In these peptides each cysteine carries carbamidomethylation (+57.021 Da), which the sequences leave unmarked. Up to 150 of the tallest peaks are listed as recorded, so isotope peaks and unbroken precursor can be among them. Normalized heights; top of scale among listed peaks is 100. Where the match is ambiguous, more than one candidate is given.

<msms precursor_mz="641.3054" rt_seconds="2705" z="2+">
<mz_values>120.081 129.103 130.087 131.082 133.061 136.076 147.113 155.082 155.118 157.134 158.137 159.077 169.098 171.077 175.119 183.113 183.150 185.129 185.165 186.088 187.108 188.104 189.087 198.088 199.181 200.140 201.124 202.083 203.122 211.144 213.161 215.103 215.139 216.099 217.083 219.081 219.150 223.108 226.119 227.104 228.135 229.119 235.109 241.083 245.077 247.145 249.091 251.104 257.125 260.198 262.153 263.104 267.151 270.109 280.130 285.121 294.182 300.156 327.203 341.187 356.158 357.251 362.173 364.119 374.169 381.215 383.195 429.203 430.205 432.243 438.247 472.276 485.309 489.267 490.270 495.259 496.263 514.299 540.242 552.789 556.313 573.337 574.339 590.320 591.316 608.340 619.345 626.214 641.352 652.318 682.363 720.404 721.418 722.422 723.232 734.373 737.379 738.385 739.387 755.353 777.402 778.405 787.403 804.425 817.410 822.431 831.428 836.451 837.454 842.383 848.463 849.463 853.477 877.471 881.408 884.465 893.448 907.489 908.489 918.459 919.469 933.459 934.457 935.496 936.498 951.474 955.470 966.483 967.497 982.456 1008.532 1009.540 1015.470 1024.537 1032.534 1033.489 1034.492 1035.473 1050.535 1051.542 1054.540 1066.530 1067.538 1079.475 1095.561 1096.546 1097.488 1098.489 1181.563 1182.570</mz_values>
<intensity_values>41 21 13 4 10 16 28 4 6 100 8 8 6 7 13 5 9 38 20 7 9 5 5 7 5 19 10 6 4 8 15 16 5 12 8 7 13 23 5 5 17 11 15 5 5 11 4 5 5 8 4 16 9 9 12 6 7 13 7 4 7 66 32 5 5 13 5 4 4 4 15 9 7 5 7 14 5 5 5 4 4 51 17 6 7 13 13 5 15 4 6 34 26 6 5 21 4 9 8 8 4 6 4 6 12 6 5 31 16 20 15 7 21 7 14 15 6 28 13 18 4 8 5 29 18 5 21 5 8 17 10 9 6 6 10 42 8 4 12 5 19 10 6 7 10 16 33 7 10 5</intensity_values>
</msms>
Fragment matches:
- 147.113: y(1)
- 260.198: y(2)
- 357.251: y(3)
- 472.276: y(4)
- 619.345: y(5)
- 734.373: y(6)
- 881.408: y(7)
- 982.456: y(8)
- 1097.488: y(9)
- 185.129: b(2)
- 300.156: b(3)
- 129.103: y(1)-18
- 130.087: y(1)-17
- 817.410: y(7)-64
- 918.459: y(8)-64
- 1033.489: y(9)-64
- 1079.475: y(9)-18
- 540.242: y(9)-18^2
- 383.195: b(4)-18
- 157.134: a(2)
- 364.119: int. DTM(ox)
- 120.081: immonium F
- 158.137: a(2) isotope
- 919.469: y(8)-64 isotope
- 1034.492: y(9)-64 isotope
- 1098.489: y(9) isotope
Peptide candidates:
1. ALDTM(ox)N(deam)FDPIK [0.99]
Elemental formula: C56H88N12O20S
Theoretical neutral mass: 1280.5959 Da
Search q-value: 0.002
Observed mass: 1280.596 Da
Order not shown by the fragments: A1-L2

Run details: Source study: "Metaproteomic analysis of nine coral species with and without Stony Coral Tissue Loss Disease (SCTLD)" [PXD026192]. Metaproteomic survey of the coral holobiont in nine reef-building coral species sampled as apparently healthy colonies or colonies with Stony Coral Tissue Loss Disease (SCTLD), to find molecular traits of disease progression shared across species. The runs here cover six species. Sample details: organism: Pseudodiploria clivosa; material: coral nubbin (tissue with skeleton). Proteins were proteolysed with trypsin. Spectra were acquired on Orbitrap Fusion Lumos.